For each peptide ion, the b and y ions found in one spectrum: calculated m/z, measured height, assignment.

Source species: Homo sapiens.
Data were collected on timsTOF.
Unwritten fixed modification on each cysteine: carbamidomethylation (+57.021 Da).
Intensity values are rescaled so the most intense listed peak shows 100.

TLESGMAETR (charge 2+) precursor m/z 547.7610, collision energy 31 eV
405.209 85 y3
476.246 76 y4
488.235 79 b5
664.308 68 y6
690.313 68 b7
751.340 81 y7
819.355 81 b8
880.383 100 y8
920.403 27 b9

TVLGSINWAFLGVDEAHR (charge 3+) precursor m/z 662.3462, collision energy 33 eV
312.178 71 y2
764.389 72 y13++
783.374 33 y7
896.458 99 y8
1043.527 100 y9
1114.564 58 y10

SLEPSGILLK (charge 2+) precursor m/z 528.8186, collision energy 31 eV
330.166 62 b3
373.281 100 y3
486.365 56 y4
543.386 57 y5
630.419 28 y6
684.356 61 b7
727.471 77 y7
856.514 41 y8

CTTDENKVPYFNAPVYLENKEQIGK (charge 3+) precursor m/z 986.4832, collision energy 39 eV
363.133 32 b3
478.160 75 b4
574.320 36 y5
607.203 34 b5
709.388 100 y12++
721.246 30 b6
770.840 65 b13++
816.457 24 y7
948.409 23 b8
1005.520 23 y17++
1045.462 35 b9
1055.054 64 y18++
1417.769 20 y12

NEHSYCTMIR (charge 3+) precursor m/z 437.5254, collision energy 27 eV
340.665 87 y5++
381.152 96 b3
419.243 10 y3
520.291 72 y4
680.322 100 y5
843.385 54 y6
930.417 36 y7

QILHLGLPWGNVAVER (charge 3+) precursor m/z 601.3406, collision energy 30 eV
304.162 39 y2
344.193 39 y6++
403.230 42 y3
474.267 100 y4
514.270 54 y9++
573.336 58 y5
662.398 52 b6
687.378 31 y6
744.400 63 y7
775.482 6 b7
930.479 33 y8
1027.532 51 y9
1115.636 26 b10

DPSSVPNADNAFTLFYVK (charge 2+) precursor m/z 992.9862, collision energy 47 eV
300.119 100 b3
387.151 84 b4
409.245 29 y3
486.219 56 b5
556.313 70 y4
669.397 26 y5
917.513 28 y7
1217.620 80 y10
1316.575 68 b13
1499.753 38 y13

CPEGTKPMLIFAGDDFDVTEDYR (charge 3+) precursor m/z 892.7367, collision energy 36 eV
338.182 23 y2
453.209 38 y3
507.741 56 b9++
564.283 71 b10++
582.252 52 y4
673.297 81 b6
673.336 100 b12++
683.299 33 y5
775.326 42 y13++
782.368 32 y6
816.873 56 b15++
888.410 89 y15++
1274.517 32 y10
1331.539 23 y11
1402.576 35 y12

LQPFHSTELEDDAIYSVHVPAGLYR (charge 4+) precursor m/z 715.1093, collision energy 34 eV
242.150 73 b2
549.806 40 y10++
579.325 6 y5
631.338 40 y11++
649.307 61 b11++
676.378 100 y6
687.880 63 y12++
710.362 49 b6
723.399 5 y13++
742.339 62 b13++
775.446 21 y7
811.410 31 b7
838.426 44 y15++
902.947 64 y16++
912.505 26 y8
940.452 53 b8
959.489 38 y17++
1098.605 38 y10
1118.050 30 y20++
1182.579 33 b10
1261.669 21 y11
1374.753 16 y12

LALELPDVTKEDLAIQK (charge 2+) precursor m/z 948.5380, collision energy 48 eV
427.255 100 b4
459.293 44 y4
540.339 46 b5
1324.699 25 b12
1356.737 17 y12

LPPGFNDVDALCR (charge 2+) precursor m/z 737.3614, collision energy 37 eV
211.144 75 b2
365.218 100 b4
448.234 65 y3
512.287 94 b5
519.271 77 y4
634.298 57 y5
733.366 25 y6
848.393 64 y7
962.436 58 y8
1109.504 72 y9
1166.526 63 y10
1263.579 38 y11
1360.631 57 y12